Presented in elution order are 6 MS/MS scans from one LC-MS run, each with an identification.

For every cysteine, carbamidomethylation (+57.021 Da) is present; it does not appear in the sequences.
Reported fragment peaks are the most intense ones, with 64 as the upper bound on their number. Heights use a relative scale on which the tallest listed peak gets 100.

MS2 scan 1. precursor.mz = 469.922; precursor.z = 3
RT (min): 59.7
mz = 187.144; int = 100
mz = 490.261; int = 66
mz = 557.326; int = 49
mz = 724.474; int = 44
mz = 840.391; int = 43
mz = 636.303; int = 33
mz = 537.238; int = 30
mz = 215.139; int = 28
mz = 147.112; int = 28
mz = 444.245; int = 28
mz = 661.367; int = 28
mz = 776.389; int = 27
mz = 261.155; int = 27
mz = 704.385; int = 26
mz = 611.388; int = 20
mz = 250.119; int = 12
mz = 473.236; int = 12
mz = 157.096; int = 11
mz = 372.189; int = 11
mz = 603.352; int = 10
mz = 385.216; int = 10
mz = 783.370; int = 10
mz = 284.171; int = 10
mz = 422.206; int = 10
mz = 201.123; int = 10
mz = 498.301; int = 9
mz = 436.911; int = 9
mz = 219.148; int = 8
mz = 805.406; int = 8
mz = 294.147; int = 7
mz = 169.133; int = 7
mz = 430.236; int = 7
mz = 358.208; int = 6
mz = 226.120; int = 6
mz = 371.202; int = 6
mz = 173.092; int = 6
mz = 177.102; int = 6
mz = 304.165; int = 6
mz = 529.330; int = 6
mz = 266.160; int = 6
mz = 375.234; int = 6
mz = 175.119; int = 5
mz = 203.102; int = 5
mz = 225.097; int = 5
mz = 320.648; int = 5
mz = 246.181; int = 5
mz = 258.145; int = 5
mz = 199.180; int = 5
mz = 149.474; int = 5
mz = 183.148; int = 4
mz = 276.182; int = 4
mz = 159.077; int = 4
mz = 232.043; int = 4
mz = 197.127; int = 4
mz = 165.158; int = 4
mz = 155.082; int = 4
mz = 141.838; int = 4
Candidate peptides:
1. KVTDLM(+15.99)TLTQNK: firm
Mods: oxidation on M6
Monoisotopic mass: 1406.7439 Da
Backbone bonds with an ion: 7 of 11
From protein: Chromosome partition protein Smc (B9G79_17490, A0A1Z3NCN8)
Stretches of unproven order: K1-D4, T9-Q10
Annotation:
mz = 187.144; int = 100; id = ?
mz = 490.261; int = 66; id = y4
mz = 557.326; int = 49; id = b5
mz = 724.474; int = 44; id = ?
mz = 840.391; int = 43; id = ?
mz = 636.303; int = 33; id = ?
mz = 537.238; int = 30; id = ?
mz = 215.139; int = 28; id = ?
mz = 147.112; int = 28; id = y1
mz = 444.245; int = 28; id = b4
mz = 661.367; int = 28; id = ?
mz = 776.389; int = 27; id = ?
mz = 261.155; int = 27; id = y2
mz = 704.385; int = 26; id = y6
mz = 611.388; int = 20; id = ?
mz = 250.119; int = 12; id = ?
mz = 473.236; int = 12; id = y4-NH3
mz = 157.096; int = 11; id = ?
mz = 372.189; int = 11; id = y3-NH3
mz = 603.352; int = 10; id = y5
mz = 385.216; int = 10; id = ?
mz = 783.370; int = 10; id = ?
mz = 284.171; int = 10; id = ?
mz = 422.206; int = 10; id = ?
mz = 201.123; int = 10; id = ?
mz = 498.301; int = 9; id = ?
mz = 436.911; int = 9; id = ?
mz = 219.148; int = 8; id = ?
mz = 805.406; int = 8; id = b7
mz = 294.147; int = 7; id = ?
mz = 169.133; int = 7; id = ?
mz = 430.236; int = 7; id = ?
mz = 358.208; int = 6; id = ?
mz = 226.120; int = 6; id = ?
mz = 371.202; int = 6; id = y3-H2O
mz = 173.092; int = 6; id = ?
mz = 177.102; int = 6; id = ?
mz = 304.165; int = 6; id = ?
mz = 529.330; int = 6; id = a5
mz = 266.160; int = 6; id = ?
mz = 375.234; int = 6; id = ?
mz = 175.119; int = 5; id = ?
mz = 203.102; int = 5; id = ?
mz = 225.097; int = 5; id = ?
mz = 320.648; int = 5; id = ?
mz = 246.181; int = 5; id = ?
mz = 258.145; int = 5; id = ?
mz = 199.180; int = 5; id = ?
mz = 149.474; int = 5; id = ?
mz = 183.148; int = 4; id = ?
mz = 276.182; int = 4; id = ?
mz = 159.077; int = 4; id = ?
mz = 232.043; int = 4; id = ?
mz = 197.127; int = 4; id = ?
mz = 165.158; int = 4; id = ?
mz = 155.082; int = 4; id = ?
mz = 141.838; int = 4; id = ?

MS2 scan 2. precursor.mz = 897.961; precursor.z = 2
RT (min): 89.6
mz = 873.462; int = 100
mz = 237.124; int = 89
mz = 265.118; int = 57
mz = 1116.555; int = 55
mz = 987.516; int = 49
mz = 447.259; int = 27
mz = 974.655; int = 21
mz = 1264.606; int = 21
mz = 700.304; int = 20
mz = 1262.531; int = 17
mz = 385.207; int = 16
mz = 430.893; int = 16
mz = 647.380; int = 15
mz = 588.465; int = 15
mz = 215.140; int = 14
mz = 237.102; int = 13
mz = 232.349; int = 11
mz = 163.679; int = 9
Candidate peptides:
1. LTSTYLENPETVSVNK: good
Mods: none
Monoisotopic mass: 1793.9047 Da
Backbone bonds with an ion: 6 of 15
From protein: ATP-dependent RNA helicase (B9G79_11695, A0A1Z3NDG8)
Stretches of unproven order: L1-T2, S3-L6, P9-E10, T11-V12, S13-K16
Annotation:
mz = 873.462; int = 100; id = y8
mz = 237.124; int = 89; id = TY-CO internal
mz = 265.118; int = 57; id = TY internal
mz = 1116.555; int = 55; id = y10
mz = 987.516; int = 49; id = y9
mz = 447.259; int = 27; id = y4
mz = 974.655; int = 21; id = ?
mz = 1264.606; int = 21; id = ?
mz = 700.304; int = 20; id = ?
mz = 1262.531; int = 17; id = ?
mz = 385.207; int = 16; id = b4-H2O
mz = 430.893; int = 16; id = ?
mz = 647.380; int = 15; id = y6
mz = 588.465; int = 15; id = ?
mz = 215.140; int = 14; id = b2
mz = 237.102; int = 13; id = ?
mz = 232.349; int = 11; id = ?
mz = 163.679; int = 9; id = ?

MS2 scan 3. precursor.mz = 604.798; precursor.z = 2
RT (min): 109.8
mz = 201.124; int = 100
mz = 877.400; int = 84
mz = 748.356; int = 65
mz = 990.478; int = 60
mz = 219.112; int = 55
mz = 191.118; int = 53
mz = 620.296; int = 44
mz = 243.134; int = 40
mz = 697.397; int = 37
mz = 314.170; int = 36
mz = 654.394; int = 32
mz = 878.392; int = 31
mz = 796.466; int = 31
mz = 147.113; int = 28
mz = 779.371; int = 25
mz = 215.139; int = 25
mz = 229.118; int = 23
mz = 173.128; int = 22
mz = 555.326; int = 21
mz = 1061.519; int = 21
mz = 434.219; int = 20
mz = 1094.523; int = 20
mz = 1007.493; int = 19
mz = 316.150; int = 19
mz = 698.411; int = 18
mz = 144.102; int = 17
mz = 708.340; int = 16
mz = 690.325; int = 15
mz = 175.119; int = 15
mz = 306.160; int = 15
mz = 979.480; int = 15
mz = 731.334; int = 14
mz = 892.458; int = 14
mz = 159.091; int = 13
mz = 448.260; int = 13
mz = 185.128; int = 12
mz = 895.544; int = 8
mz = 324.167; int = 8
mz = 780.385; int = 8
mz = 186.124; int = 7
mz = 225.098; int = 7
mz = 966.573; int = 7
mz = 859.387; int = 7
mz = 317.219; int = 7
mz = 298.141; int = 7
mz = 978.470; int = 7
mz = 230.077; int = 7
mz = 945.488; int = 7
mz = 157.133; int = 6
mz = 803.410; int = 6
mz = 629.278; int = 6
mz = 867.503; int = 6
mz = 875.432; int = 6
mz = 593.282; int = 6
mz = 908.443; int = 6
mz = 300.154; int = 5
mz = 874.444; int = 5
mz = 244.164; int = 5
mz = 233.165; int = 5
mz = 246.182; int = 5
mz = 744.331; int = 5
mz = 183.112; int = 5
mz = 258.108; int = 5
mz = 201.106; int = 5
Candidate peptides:
1. FALEQWQMR: firm
Mods: none
Monoisotopic mass: 1207.5808 Da
Backbone bonds with an ion: 8 of 8
From protein: Mg2+ and Co2+ transporter (B9G79_13695, A0A1Z3NAS4)
Stretches of unproven order: none
Annotation:
mz = 201.124; int = 100; id = ?
mz = 877.400; int = 84; id = y6
mz = 748.356; int = 65; id = y5
mz = 990.478; int = 60; id = y7
mz = 219.112; int = 55; id = b2
mz = 191.118; int = 53; id = a2
mz = 620.296; int = 44; id = y4
mz = 243.134; int = 40; id = ?
mz = 697.397; int = 37; id = ?
mz = 314.170; int = 36; id = ALE internal
mz = 654.394; int = 32; id = ?
mz = 878.392; int = 31; id = ?
mz = 796.466; int = 31; id = ?
mz = 147.113; int = 28; id = ?
mz = 779.371; int = 25; id = ?
mz = 215.139; int = 25; id = ?
mz = 229.118; int = 23; id = ?
mz = 173.128; int = 22; id = ?
mz = 555.326; int = 21; id = ?
mz = 1061.519; int = 21; id = y8
mz = 434.219; int = 20; id = y3
mz = 1094.523; int = 20; id = ?
mz = 1007.493; int = 19; id = ?
mz = 316.150; int = 19; id = ?
mz = 698.411; int = 18; id = ?
mz = 144.102; int = 17; id = ?
mz = 708.340; int = 16; id = ?
mz = 690.325; int = 15; id = ?
mz = 175.119; int = 15; id = y1
mz = 306.160; int = 15; id = y2
mz = 979.480; int = 15; id = ?
mz = 731.334; int = 14; id = y5-NH3
mz = 892.458; int = 14; id = ?
mz = 159.091; int = 13; id = imm(W)
mz = 448.260; int = 13; id = ?
mz = 185.128; int = 12; id = ?
mz = 895.544; int = 8; id = ?
mz = 324.167; int = 8; id = ?
mz = 780.385; int = 8; id = ?
mz = 186.124; int = 7; id = ?
mz = 225.098; int = 7; id = ?
mz = 966.573; int = 7; id = ?
mz = 859.387; int = 7; id = y6-H2O
mz = 317.219; int = 7; id = ?
mz = 298.141; int = 7; id = ?
mz = 978.470; int = 7; id = ?
mz = 230.077; int = 7; id = ?
mz = 945.488; int = 7; id = ?
mz = 157.133; int = 6; id = ?
mz = 803.410; int = 6; id = ?
mz = 629.278; int = 6; id = ?
mz = 867.503; int = 6; id = ?
mz = 875.432; int = 6; id = ?
mz = 593.282; int = 6; id = ?
mz = 908.443; int = 6; id = ?
mz = 300.154; int = 5; id = ?
mz = 874.444; int = 5; id = ?
mz = 244.164; int = 5; id = ?
mz = 233.165; int = 5; id = ?
mz = 246.182; int = 5; id = ?
mz = 744.331; int = 5; id = ?
mz = 183.112; int = 5; id = ?
mz = 258.108; int = 5; id = ?
mz = 201.106; int = 5; id = ?
Probably co-isolated: LSDLAMEMGLK/2 at m/z 604.31, with 147.113 y1, 201.124 b2, 316.150 b3, 317.219 y3, 448.260 y4, 708.340 y6, 892.458 y8, 1007.493 y9, 1094.523 y10

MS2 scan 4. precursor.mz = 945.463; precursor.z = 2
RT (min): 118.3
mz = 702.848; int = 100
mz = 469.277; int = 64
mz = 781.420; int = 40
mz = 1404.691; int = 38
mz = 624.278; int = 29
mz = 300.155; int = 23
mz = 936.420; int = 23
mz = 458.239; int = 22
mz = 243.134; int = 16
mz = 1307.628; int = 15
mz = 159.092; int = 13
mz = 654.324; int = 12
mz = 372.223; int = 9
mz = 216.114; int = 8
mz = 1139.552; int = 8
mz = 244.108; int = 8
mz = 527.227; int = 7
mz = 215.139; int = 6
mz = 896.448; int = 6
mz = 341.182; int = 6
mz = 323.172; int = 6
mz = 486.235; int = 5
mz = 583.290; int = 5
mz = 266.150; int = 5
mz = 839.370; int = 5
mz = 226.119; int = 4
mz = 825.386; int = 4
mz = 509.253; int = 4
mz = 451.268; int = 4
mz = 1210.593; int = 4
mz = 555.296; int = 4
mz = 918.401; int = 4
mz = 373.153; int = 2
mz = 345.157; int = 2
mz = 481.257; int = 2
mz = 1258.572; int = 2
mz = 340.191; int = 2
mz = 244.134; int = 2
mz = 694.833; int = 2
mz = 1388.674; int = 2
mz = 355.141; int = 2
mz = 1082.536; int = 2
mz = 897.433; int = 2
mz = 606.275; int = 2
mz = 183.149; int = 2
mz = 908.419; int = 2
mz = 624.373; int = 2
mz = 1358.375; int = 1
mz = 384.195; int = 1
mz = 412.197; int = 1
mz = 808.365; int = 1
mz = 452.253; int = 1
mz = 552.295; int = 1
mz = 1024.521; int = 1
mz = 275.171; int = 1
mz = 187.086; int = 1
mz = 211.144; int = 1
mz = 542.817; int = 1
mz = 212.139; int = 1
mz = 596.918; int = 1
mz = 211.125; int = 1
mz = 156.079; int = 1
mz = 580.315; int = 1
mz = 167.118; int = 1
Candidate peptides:
1. IEGWPPAGWDPSQPPQK: firm
Mods: none
Monoisotopic mass: 1888.9108 Da
Backbone bonds with an ion: 12 of 16
From protein: DNA-directed RNA polymerase subunit alpha (rpoA, Q6MJ36)
Stretches of unproven order: I1-E2, P11-Q13, Q16-K17
Annotation:
mz = 702.848; int = 100; id = y13++
mz = 469.277; int = 64; id = y4
mz = 781.420; int = 40; id = y7
mz = 1404.691; int = 38; id = y13
mz = 624.278; int = 29; id = PPAGWD internal
mz = 300.155; int = 23; id = b3
mz = 936.420; int = 23; id = ?
mz = 458.239; int = 22; id = a4
mz = 243.134; int = 16; id = b2
mz = 1307.628; int = 15; id = y12
mz = 159.092; int = 13; id = imm(W)
mz = 654.324; int = 12; id = y12++
mz = 372.223; int = 9; id = y3
mz = 216.114; int = 8; id = GW-CO internal
mz = 1139.552; int = 8; id = y10
mz = 244.108; int = 8; id = GW internal
mz = 527.227; int = 7; id = PAGWD internal
mz = 215.139; int = 6; id = a2
mz = 896.448; int = 6; id = y8
mz = 341.182; int = 6; id = ?
mz = 323.172; int = 6; id = QPP internal
mz = 486.235; int = 5; id = b4
mz = 583.290; int = 5; id = b5
mz = 266.150; int = 5; id = PPA internal
mz = 839.370; int = 5; id = ?
mz = 226.119; int = 4; id = QP internal
mz = 825.386; int = 4; id = ?
mz = 509.253; int = 4; id = PPAGW internal
mz = 451.268; int = 4; id = y4-H2O
mz = 1210.593; int = 4; id = y11
mz = 555.296; int = 4; id = a5
mz = 918.401; int = 4; id = ?
mz = 373.153; int = 2; id = EGW internal
mz = 345.157; int = 2; id = ?
mz = 481.257; int = 2; id = ?
mz = 1258.572; int = 2; id = ?
mz = 340.191; int = 2; id = ?
mz = 244.134; int = 2; id = ?
mz = 694.833; int = 2; id = ?
mz = 1388.674; int = 2; id = ?
mz = 355.141; int = 2; id = EGW-H2O internal
mz = 1082.536; int = 2; id = y9
mz = 897.433; int = 2; id = ?
mz = 606.275; int = 2; id = ?
mz = 183.149; int = 2; id = ?
mz = 908.419; int = 2; id = ?
mz = 624.373; int = 2; id = ?
mz = 1358.375; int = 1; id = ?
mz = 384.195; int = 1; id = ?
mz = 412.197; int = 1; id = PAGW internal
mz = 808.365; int = 1; id = ?
mz = 452.253; int = 1; id = y4-NH3
mz = 552.295; int = 1; id = ?
mz = 1024.521; int = 1; id = ?
mz = 275.171; int = 1; id = y2
mz = 187.086; int = 1; id = ?
mz = 211.144; int = 1; id = ?
mz = 542.817; int = 1; id = ?
mz = 212.139; int = 1; id = ?
mz = 596.918; int = 1; id = ?
mz = 211.125; int = 1; id = ?
mz = 156.079; int = 1; id = ?
mz = 580.315; int = 1; id = y5-NH3
mz = 167.118; int = 1; id = ?

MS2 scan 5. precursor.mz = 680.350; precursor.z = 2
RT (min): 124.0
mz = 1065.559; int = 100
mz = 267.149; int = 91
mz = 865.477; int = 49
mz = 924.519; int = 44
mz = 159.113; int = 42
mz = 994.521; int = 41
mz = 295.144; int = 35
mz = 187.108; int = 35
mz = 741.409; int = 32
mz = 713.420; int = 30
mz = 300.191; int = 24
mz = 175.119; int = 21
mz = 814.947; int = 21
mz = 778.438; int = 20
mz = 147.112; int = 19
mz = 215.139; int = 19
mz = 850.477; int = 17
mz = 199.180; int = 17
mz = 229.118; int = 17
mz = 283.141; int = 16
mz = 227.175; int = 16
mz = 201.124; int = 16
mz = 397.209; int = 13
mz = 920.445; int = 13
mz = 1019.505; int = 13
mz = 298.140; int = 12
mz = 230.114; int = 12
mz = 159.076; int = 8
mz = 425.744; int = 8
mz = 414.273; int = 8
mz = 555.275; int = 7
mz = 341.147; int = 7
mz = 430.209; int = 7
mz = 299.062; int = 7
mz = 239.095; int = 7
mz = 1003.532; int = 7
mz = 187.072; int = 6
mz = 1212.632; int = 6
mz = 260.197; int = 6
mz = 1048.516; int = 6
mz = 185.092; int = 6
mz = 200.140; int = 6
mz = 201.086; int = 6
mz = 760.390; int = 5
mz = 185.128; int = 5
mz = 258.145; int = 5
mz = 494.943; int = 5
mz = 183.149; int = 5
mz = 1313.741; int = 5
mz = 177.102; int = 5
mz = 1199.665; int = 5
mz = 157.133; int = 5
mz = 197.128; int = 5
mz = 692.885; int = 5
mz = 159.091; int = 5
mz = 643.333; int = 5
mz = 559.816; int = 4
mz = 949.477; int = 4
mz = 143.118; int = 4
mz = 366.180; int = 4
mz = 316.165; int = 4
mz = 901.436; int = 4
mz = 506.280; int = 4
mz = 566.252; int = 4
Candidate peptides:
1. FFAESVYEIVR: firm
Mods: none
Monoisotopic mass: 1358.6871 Da
Backbone bonds with an ion: 6 of 10
From protein: RNA methyltransferase (B9G79_13155, A0A1Z3NAH0)
Stretches of unproven order: V6-V10
Annotation:
mz = 1065.559; int = 100; id = y9
mz = 267.149; int = 91; id = a2
mz = 865.477; int = 49; id = y7
mz = 924.519; int = 44; id = ?
mz = 159.113; int = 42; id = ?
mz = 994.521; int = 41; id = y8
mz = 295.144; int = 35; id = b2
mz = 187.108; int = 35; id = ?
mz = 741.409; int = 32; id = ?
mz = 713.420; int = 30; id = ?
mz = 300.191; int = 24; id = ?
mz = 175.119; int = 21; id = y1
mz = 814.947; int = 21; id = ?
mz = 778.438; int = 20; id = y6
mz = 147.112; int = 19; id = ?
mz = 215.139; int = 19; id = ?
mz = 850.477; int = 17; id = ?
mz = 199.180; int = 17; id = ?
mz = 229.118; int = 17; id = ?
mz = 283.141; int = 16; id = ?
mz = 227.175; int = 16; id = ?
mz = 201.124; int = 16; id = ?
mz = 397.209; int = 13; id = ?
mz = 920.445; int = 13; id = ?
mz = 1019.505; int = 13; id = ?
mz = 298.140; int = 12; id = ?
mz = 230.114; int = 12; id = ?
mz = 159.076; int = 8; id = ?
mz = 425.744; int = 8; id = ?
mz = 414.273; int = 8; id = ?
mz = 555.275; int = 7; id = ?
mz = 341.147; int = 7; id = ?
mz = 430.209; int = 7; id = ?
mz = 299.062; int = 7; id = ?
mz = 239.095; int = 7; id = ?
mz = 1003.532; int = 7; id = ?
mz = 187.072; int = 6; id = ?
mz = 1212.632; int = 6; id = y10
mz = 260.197; int = 6; id = ?
mz = 1048.516; int = 6; id = ?
mz = 185.092; int = 6; id = ?
mz = 200.140; int = 6; id = ?
mz = 201.086; int = 6; id = ?
mz = 760.390; int = 5; id = ?
mz = 185.128; int = 5; id = ?
mz = 258.145; int = 5; id = ?
mz = 494.943; int = 5; id = ?
mz = 183.149; int = 5; id = ?
mz = 1313.741; int = 5; id = ?
mz = 177.102; int = 5; id = ?
mz = 1199.665; int = 5; id = ?
mz = 157.133; int = 5; id = ?
mz = 197.128; int = 5; id = ?
mz = 692.885; int = 5; id = ?
mz = 159.091; int = 5; id = ?
mz = 643.333; int = 5; id = ?
mz = 559.816; int = 4; id = ?
mz = 949.477; int = 4; id = ?
mz = 143.118; int = 4; id = ?
mz = 366.180; int = 4; id = b3
mz = 316.165; int = 4; id = ?
mz = 901.436; int = 4; id = ?
mz = 506.280; int = 4; id = ?
mz = 566.252; int = 4; id = ?

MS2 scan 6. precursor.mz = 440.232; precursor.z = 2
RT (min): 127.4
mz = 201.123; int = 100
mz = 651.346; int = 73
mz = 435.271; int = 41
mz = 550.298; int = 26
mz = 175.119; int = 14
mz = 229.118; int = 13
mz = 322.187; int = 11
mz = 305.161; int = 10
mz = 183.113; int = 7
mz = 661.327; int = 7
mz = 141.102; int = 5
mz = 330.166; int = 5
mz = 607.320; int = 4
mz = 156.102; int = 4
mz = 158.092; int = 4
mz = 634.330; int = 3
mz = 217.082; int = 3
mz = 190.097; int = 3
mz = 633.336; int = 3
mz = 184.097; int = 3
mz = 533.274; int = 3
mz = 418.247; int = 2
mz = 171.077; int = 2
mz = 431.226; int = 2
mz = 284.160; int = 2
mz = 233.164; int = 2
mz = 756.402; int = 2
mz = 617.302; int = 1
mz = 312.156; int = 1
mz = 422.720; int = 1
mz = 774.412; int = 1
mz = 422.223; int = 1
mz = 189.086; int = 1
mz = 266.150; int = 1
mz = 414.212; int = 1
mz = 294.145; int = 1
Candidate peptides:
1. DLTDIFR: firm
Mods: none
Monoisotopic mass: 878.4498 Da
Backbone bonds with an ion: 5 of 6
Stretches of unproven order: D1-L2
Annotation:
mz = 201.123; int = 100; id = a2
mz = 651.346; int = 73; id = y5
mz = 435.271; int = 41; id = y3
mz = 550.298; int = 26; id = y4
mz = 175.119; int = 14; id = y1
mz = 229.118; int = 13; id = b2
mz = 322.187; int = 11; id = y2
mz = 305.161; int = 10; id = y2-NH3
mz = 183.113; int = 7; id = ?
mz = 661.327; int = 7; id = ?
mz = 141.102; int = 5; id = ?
mz = 330.166; int = 5; id = b3
mz = 607.320; int = 4; id = ?
mz = 156.102; int = 4; id = ?
mz = 158.092; int = 4; id = y1-NH3
mz = 634.330; int = 3; id = ?
mz = 217.082; int = 3; id = TD internal
mz = 190.097; int = 3; id = ?
mz = 633.336; int = 3; id = y5-H2O
mz = 184.097; int = 3; id = ?
mz = 533.274; int = 3; id = y4-NH3
mz = 418.247; int = 2; id = y3-NH3
mz = 171.077; int = 2; id = ?
mz = 431.226; int = 2; id = parent-H2O++
mz = 284.160; int = 2; id = ?
mz = 233.164; int = 2; id = ?
mz = 756.402; int = 2; id = ?
mz = 617.302; int = 1; id = ?
mz = 312.156; int = 1; id = b3-H2O
mz = 422.720; int = 1; id = ?
mz = 774.412; int = 1; id = ?
mz = 422.223; int = 1; id = ?
mz = 189.086; int = 1; id = TD-CO internal
mz = 266.150; int = 1; id = ?
mz = 414.212; int = 1; id = ?
mz = 294.145; int = 1; id = ?

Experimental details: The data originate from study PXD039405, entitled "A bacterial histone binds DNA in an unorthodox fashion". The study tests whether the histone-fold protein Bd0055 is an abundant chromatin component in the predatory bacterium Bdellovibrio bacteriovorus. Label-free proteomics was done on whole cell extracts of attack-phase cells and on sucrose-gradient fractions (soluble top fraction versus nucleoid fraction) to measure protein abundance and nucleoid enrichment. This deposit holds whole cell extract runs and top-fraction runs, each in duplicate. Recorded for this sample: organism: Bdellovibrio bacteriovorus; material: cells; extract: whole cell extract; method: Q Exactive, HCD, 120 min gradient. The digest was prepared with trypsin. Peptides were fragmented with HCD.